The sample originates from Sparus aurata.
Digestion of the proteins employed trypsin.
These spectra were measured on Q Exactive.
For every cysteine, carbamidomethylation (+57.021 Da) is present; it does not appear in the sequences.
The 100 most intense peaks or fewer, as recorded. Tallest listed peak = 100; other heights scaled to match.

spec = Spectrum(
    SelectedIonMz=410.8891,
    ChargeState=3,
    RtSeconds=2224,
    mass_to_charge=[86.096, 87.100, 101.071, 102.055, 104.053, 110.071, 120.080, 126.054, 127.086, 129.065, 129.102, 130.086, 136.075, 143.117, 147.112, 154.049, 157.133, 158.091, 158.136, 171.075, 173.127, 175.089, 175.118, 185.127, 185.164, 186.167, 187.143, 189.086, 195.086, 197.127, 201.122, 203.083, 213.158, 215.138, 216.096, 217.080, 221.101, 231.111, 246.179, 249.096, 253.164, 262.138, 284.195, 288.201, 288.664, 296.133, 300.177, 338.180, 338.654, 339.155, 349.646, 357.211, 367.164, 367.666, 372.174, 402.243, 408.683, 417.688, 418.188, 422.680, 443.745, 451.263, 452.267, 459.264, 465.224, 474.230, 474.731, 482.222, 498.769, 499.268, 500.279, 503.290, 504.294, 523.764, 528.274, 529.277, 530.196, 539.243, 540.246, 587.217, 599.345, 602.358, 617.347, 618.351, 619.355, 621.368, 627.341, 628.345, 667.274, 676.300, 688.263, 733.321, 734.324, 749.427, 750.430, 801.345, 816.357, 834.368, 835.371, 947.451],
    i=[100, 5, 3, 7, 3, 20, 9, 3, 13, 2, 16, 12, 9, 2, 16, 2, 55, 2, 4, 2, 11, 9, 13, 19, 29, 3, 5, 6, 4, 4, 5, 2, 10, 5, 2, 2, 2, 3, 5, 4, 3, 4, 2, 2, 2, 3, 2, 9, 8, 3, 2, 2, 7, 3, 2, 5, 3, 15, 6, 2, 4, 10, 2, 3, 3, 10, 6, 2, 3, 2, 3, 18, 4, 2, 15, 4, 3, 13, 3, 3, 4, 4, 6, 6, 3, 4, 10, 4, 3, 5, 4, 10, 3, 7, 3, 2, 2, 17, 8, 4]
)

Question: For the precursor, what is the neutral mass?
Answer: Applying (m/z − 1.00728) × 3 yields 1229.645 Da.

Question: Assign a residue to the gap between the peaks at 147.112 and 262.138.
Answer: Gap of 115.026 observed, consistent with residue mass 115.027 for aspartate (D).

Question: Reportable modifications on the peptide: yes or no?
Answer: None.

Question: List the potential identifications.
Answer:
1) ALVLTGHGGYDK [almost certain, 99%]

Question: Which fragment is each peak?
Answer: 86.096 Imm-L/I | 87.100 Imm-L/I isotope | 110.071 Imm-H | 129.102 y1-H2O | 130.086 y1-NH3 | 136.075 Imm-Y | 147.112 y1 | 157.133 a2 | 158.136 a2 isotope | 185.127 b2 | 185.164 int. LV-CO | 186.167 int. LV-CO isotope | 187.143 int. LT-CO | 195.086 int. GH | 197.127 int. LT-H2O | 213.158 int. LV | 215.138 int. LT | 262.138 y2 | 284.195 b3 | 296.133 int. TGH | 338.654 y6++ | 339.155 y6++ isotope | 367.164 y7++ | 367.666 y7++ isotope | 408.683 y8-H2O++ | 417.688 y8++ | 418.188 y8++ isotope | 465.224 y9-H2O++ | 474.230 y9++ | 474.731 y9++ isotope | 482.222 y4 | 523.764 y10++ | 539.243 y5 | 540.246 y5 isotope | 676.300 y6 | 733.321 y7 | 734.324 y7 isotope | 749.427 b8 | 750.430 b8 isotope | 816.357 y8-H2O | 834.368 y8 | 835.371 y8 isotope | 947.451 y9
Probable co-eluting peptide: LREEVVTNIR, charge 3, m/z 410.24; its peaks: 175.118 y1 | 288.201 y2 | 402.243 y3 | 503.290 y4 | 528.274 b4 | 602.358 y5 | 627.341 b5